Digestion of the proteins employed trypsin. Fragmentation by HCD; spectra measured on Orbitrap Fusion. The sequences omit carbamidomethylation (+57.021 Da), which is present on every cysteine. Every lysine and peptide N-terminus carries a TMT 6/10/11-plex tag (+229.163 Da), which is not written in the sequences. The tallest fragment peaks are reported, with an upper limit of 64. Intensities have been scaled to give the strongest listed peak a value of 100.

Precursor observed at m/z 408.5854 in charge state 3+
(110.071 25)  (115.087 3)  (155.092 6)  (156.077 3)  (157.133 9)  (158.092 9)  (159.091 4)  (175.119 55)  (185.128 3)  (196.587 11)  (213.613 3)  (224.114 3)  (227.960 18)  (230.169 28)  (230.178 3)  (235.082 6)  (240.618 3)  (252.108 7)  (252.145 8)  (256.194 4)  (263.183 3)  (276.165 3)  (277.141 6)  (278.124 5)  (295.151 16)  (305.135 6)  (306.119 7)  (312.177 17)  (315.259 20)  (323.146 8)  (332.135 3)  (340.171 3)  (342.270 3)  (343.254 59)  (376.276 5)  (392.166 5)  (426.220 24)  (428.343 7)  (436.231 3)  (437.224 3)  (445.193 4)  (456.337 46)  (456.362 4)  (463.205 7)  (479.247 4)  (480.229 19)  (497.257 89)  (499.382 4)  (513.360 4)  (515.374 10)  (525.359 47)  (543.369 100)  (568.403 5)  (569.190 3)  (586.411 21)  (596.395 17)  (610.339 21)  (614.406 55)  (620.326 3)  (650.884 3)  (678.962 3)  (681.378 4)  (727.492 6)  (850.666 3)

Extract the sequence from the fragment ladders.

The precursor at m/z 408.5854, charge 3+, has a neutral mass of 1222.734 Da.

y ions, from the C-terminus, starting at water plus a proton (19.018):
y1 175.119: +156.101 = R
y2 312.177: +137.058 = H
y3 426.220: +114.043 = N
y4 497.257: +71.037 = A
y5 610.339: +113.082 = L/I
y6 681.378: +71.039 = A
Going from the last y ion to the whole peptide (MH+): 542.36 = unidentified residues

b series, read from the N-terminus, beginning at a proton (1.007):
b1 343.254: +342.247 = L/I with the terminal +229.16
b2 456.337: +113.083 = L/I
b3 543.369: +87.032 = S
b4 614.406: +71.037 = A
b5 727.492: +113.086 = L/I

The assignment is LLSAIANHR, and calculation gives its mass as 1222.735 Da. The mass differences alone cannot distinguish L from I.

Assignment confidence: confident, 99%
Peak labels:
- 110.07: imm. H
- 157.13: int AI-CO
- 158.09: y1-NH3
- 175.12: y1
- 185.13: int AI
- 213.61: y3 2+
- 224.11: int NH-CO
- 230.17: whole tag
- 240.62: y4-NH3 2+
- 252.11: int NH
- 295.15: y2-NH3
- 312.18: y2
- 315.26: a1
- 323.15: int ANH
- 343.25: b1
- 426.22: y3
- 428.34: a2
- 436.23: int IANH
- 456.34: b2
- 479.25: y4-H2O
- 480.23: y4-NH3
- 497.26: y4
- 515.37: a3
- 525.36: b3-H2O
- 543.37: b3
- 586.41: a4
- 596.40: b4-H2O
- 610.34: y5
- 614.41: b4
- 681.38: y6
- 727.49: b5